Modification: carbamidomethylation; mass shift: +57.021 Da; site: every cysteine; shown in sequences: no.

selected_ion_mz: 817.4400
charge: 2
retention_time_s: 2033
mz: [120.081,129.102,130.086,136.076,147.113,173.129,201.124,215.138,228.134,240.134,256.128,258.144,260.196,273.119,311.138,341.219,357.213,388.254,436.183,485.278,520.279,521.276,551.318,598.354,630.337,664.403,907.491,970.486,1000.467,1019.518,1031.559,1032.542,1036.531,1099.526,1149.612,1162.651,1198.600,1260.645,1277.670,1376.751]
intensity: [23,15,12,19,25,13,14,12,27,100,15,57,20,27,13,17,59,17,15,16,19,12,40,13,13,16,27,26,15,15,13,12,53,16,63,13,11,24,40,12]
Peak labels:
129.10: y1-18
130.09: y1-17
136.08: Imm-Y
147.11: y1
228.13: int. VQ
240.13: b2-18
258.14: b2
260.20: y2
341.22: int. IVQ
357.21: b3
388.25: y3
551.32: y4
598.35: b5
630.34: y10-18^2+
664.40: y5
907.49: y7
970.49: b8
1036.53: y8
1149.61: y9
1260.65: y10-17
1277.67: y10
1376.75: y11
Best candidate: (carb)-TIVQLENEIYQIK
Match confidence: 0.99
Theoretical neutral mass: 1632.8723 Da; Intensity explained: 72%; Cleavages seen: 10 of 12; Precursor neutral mass: 1632.865 Da; Order not shown by the fragments: T1-I2, N7-E8

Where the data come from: Sample origin: Homo sapiens. Recorded for this sample: run type: fraction series; strain: HEK293; material: cells; fraction: 04. The digestion used trypsin. Which fragmentation method? HCD.